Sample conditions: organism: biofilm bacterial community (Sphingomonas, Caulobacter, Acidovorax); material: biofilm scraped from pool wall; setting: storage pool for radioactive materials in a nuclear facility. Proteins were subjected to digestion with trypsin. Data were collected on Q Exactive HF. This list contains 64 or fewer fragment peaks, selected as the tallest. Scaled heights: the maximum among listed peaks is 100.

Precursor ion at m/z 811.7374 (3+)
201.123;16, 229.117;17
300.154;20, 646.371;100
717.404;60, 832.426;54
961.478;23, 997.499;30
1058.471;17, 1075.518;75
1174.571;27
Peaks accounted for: 646.37: y6, 717.40: y7 +A, 832.43: y8 +D, 961.48: y9 +E, 1075.52: y10 +N, 1174.57: y11 +V, 229.12: b2 +VE, 300.15: b3 +A, 997.50: b10, 1058.47: y10-17, 201.12: a2
Possible peptides:
1. VEADLAGPMLYVVNEDAPGFIGR: 90%
PTMs: none
Molecular formula: C109H169N27O34S
Monoisotopic mass: 2432.2046 Da
Mass error: -5.8 ppm
Cleavages seen: 9 of 22
Precursor neutral mass: 2432.190 Da